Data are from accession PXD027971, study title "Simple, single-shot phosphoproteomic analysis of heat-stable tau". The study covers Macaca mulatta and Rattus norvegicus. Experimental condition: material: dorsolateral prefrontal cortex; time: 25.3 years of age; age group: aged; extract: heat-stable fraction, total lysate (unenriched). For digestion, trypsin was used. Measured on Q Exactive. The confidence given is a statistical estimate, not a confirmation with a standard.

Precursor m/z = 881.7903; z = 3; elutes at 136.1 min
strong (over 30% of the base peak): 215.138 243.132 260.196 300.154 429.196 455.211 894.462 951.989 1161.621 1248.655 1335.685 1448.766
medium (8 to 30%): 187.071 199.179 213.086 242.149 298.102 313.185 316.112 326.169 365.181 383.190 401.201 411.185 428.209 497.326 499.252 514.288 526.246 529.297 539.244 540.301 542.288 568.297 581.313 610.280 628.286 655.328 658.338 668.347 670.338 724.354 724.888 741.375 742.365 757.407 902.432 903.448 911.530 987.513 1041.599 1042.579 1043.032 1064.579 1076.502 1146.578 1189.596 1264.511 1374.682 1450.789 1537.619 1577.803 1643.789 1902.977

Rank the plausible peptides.
LEGELQAPDLELSSPGIHVEGPDIK
Match probability: 99%

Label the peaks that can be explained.
187.071 [EG internal]; 213.086 [PD internal]; 215.138 [a2]; 242.149 [LQ internal]; 243.132 [b2]; 260.196 [y2]; 298.102 [EGE-H2O internal]; 300.154 [b3]; 313.185 [LQA internal]; 316.112 [EGE internal]; 326.169 [PDL internal]; 383.190 [VEGP internal]; 401.201 [a4]; 411.185 [b4-H2O]; 428.209 [GELQ internal]; 429.196 [b4]; 455.211 [PDLE internal]; 529.297 [y5]; 568.297 [PDLEL internal]; 581.313 [y11++]; 655.328 [PDLELS internal]; 658.338 [y6]; 668.347 [y13++]; 670.338 [b6]; 724.354 [b7-NH3]; 724.888 [y14++]; 741.375 [b7]; 757.407 [y7]; 894.462 [y8]; 951.989 [y18++]; 987.513 [y19++]; 1043.032 [y20-NH3++]; 1064.579 [y10]; 1161.621 [y11]; 1248.655 [y12]; 1335.685 [y13]; 1448.766 [y14]; 1577.803 [y15]; 1902.977 [y18]

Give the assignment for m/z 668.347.
The peak at m/z 668.347 comes from y13++, that is, the last 13 residues (SSPGIHVEGPDIK), charge 2+.

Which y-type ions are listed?
y2, y5, y6, y7, y8, y10, y11, y12, y13, y14, y15, y18 and y19.

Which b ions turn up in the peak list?
b2, b3, b4, b6 and b7.